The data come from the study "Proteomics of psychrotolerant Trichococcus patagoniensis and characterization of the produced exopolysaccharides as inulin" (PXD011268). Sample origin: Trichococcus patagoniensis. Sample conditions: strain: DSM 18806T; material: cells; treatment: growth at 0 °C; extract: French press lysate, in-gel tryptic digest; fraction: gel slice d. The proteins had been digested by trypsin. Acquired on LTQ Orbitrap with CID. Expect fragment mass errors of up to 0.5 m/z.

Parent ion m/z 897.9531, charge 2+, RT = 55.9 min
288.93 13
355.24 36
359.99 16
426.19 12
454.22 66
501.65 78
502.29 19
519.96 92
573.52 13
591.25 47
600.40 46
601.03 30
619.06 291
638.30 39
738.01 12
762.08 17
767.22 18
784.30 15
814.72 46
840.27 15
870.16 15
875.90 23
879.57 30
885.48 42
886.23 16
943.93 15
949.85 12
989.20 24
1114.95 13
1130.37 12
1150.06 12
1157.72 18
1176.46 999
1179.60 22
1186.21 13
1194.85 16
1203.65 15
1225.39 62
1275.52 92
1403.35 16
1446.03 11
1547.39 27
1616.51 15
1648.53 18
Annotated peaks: 1176.46 is y10 | 1275.52 is y11 +V | 638.30 is y11^2 | 519.96 is b5 | 619.06 is b6 +V | 1547.39 is b14 | 601.03 is b6-H2O
Putative peptide: DFEGAVPDLLM[Oxidation]ELTTK
Reliability: 0.99
PTMs: oxidation on M11
Explained intensity: 64%
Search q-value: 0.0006
Species: Trichococcus patagoniensis
Observed mass: 1793.892 Da